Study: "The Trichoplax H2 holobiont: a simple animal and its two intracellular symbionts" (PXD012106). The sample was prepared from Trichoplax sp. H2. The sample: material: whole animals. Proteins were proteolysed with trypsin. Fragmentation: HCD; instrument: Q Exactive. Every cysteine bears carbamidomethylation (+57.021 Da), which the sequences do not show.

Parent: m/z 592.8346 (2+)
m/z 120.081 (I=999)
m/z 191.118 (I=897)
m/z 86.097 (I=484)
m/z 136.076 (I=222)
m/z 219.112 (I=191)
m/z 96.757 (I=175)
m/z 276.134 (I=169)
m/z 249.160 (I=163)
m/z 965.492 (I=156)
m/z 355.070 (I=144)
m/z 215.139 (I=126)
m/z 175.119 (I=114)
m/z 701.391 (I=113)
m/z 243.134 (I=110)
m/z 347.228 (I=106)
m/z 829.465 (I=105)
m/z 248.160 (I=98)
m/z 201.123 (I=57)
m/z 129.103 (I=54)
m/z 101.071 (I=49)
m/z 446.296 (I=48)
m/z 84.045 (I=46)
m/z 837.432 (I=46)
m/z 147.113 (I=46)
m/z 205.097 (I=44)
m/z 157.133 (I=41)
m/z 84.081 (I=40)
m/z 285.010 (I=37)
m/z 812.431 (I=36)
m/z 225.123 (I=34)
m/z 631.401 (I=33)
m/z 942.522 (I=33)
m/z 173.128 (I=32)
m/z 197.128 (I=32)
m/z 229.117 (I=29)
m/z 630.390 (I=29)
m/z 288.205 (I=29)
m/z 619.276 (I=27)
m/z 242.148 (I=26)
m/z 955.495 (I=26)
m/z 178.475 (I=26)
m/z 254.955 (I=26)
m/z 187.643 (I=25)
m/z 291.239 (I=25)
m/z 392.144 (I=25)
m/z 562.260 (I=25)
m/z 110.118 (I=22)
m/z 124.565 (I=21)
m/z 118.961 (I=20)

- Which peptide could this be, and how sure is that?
  #1 ELLQDNALIR [0.98]

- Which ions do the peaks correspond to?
  Imm-E-H2O at 84.05; Imm-L/I at 86.10; Imm-Q at 101.07; y(1) at 175.12; a(2) at 215.14; b(2)-H2O at 225.12; b(2) at 243.13; y(2) at 288.21; y(6) at 701.39; y(7)-NH3 at 812.43; y(7) at 829.47; y(8) at 942.52
Apparently also in the isolation window: AFGADEFVVTK/2 at m/z 592.30, with y(1) at 147.11; b(2) at 219.11; y(2) at 248.16; b(3) at 276.13; y(3) at 347.23; y(4) at 446.30; y(7) at 837.43; y(9) at 965.49